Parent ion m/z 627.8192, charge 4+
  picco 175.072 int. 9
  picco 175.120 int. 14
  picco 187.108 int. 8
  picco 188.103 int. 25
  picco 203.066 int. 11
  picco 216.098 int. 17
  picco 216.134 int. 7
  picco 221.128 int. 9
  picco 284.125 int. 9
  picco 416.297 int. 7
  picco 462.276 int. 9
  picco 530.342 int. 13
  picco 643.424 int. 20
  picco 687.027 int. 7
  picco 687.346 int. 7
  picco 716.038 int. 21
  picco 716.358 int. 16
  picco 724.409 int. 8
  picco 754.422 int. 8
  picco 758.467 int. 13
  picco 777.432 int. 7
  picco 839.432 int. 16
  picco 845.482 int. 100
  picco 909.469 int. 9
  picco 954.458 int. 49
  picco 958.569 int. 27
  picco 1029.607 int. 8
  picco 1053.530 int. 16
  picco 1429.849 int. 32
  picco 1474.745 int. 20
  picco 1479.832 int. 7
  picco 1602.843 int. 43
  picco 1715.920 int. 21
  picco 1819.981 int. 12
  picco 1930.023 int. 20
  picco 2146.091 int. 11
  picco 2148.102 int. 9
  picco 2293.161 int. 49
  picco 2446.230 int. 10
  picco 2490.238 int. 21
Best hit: NTFSEDVLKENSDAISDLNKLR
Probability correct: 99%
Modifications: none
Monoisotopic mass: 2507.2504 Da
Precursor mass error: -1.1 ppm
Explained intensity: 61%
Cleavages seen: 14 of 21
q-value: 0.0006
Protein match: BRO1 domain-containing protein (NEMVEDRAFT_v1g181204, A7RRP2)
Measured neutral mass: 2507.248 Da
Stretches of unproven order: N1-T2, D6-V7, E10-D13, S16-D17, K20-L21
Annotation: y1 = 175.120, y3 = 416.297, y4 = 530.342, y5 = 643.424, y7 = 845.482, y8 = 958.569, y9 = 1029.607, y13 = 1474.745, y14 = 1602.843, y15 = 1715.920, y17 = 1930.023, y18+++ = 687.027, y19 = 2146.091, y19+++ = 716.038, y20 = 2293.161, b2 = 216.098, a2 = 188.103, internal SD-CO = 175.072, internal SD = 203.066

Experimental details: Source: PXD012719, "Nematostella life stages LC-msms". Biological source: Nematostella vectensis. enzyme=trypsin. The mass spectrometer used for acquisition was Q Exactive. The peak lists were processed by MaxQuant, which moves fragments of known charge to their 1+ m/z.